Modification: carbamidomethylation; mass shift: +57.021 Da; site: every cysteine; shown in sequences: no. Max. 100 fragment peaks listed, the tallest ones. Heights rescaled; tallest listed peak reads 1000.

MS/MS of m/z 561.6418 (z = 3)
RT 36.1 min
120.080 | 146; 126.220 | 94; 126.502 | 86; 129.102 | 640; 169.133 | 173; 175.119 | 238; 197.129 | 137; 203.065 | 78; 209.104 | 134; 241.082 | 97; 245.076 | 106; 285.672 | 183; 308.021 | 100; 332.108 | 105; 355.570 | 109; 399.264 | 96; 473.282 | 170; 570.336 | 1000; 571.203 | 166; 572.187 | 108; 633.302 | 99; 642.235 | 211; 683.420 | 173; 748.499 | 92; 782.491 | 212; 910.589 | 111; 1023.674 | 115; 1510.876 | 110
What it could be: {"QESDEAIKVIPVAQR": "confident"}
PTMs: none; Elemental formula: C72H123N21O25; Theoretical neutral mass: 1681.8999 Da; Precursor error: +2.2 ppm; Specificity: one end was not made by the enzyme
Matched peaks: 175.119 (y1), 473.282 (y4), 570.336 (y5), 285.672 (y5++), 683.420 (y6), 782.491 (y7), 910.589 (y8), 1023.674 (y9), 241.082 (b2-NH3), 571.203 (b5-H2O), 572.187 (b5-NH3), 642.235 (b6-H2O), 169.133 (internal PV-CO), 197.129 (internal PV), 203.065 (internal SD), 245.076 (internal DE), 332.108 (internal ESD)

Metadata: Sample organism: Rattus rattus. Exploratory bottom-up proteomics of rat limb bones to see how post-mortem conditions affect bone protein decay over short forensic timescales. Whole carcasses and excised fleshed limbs were exposed on a plastic surface, and defleshed bones were buried in soil. Samples were retrieved at intervals over 28 weeks, with 0-week controls. Conditions of this sample: material: limb bone; extract: acid-insoluble guanidine hydrochloride extract. The protease here was trypsin. Measured on Q Exactive HF.